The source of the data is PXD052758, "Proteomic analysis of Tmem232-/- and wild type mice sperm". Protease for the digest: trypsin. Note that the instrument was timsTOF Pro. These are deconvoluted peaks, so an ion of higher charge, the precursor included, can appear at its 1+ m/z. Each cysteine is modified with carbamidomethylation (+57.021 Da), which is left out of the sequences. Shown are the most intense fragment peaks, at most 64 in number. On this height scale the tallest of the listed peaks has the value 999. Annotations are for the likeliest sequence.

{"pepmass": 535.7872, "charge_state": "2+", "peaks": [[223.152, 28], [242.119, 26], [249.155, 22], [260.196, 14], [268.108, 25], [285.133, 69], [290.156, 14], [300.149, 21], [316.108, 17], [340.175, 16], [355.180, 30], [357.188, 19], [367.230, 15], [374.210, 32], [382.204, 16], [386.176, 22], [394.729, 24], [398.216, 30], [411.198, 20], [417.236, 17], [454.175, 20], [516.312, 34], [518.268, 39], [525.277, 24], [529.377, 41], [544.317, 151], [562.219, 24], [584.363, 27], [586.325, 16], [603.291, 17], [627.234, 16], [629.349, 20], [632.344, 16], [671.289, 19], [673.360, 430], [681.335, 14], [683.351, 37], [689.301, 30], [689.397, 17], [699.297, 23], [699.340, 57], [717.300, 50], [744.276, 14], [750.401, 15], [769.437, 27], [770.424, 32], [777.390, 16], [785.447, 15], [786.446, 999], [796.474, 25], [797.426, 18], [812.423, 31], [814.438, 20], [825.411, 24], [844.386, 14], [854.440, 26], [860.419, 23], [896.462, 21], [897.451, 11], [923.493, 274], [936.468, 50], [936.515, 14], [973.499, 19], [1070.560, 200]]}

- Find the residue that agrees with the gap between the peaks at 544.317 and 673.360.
  Observed difference: 129.043. Matching residue: glutamate (E). Residue mass: 129.043.

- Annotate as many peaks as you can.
  374.210  y3+ +QAR
544.317  y5+ +GL
673.360  y6+ +E
786.446  y7+ +L
923.493  y8+ +H
285.133  b2+ +FH
398.216  b3+ +L
825.411  b7+
896.462  b8+ +A
357.188  y3-NH3+
340.175  b6-H2O++
797.426  a7+

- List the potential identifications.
  FHLEGLQAR
Chance of being right: 0.99

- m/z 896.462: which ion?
  The peak at m/z 896.462 belongs to b8+, i.e. the first 8 residues (FHLEGLQA), charge 1+.

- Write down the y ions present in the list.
  y3, y5, y6, y7 and y8.

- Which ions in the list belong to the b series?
  b2, b3, b7 and b8.

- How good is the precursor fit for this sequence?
  Error -6.6 ppm vs. calculated m/z 535.7907.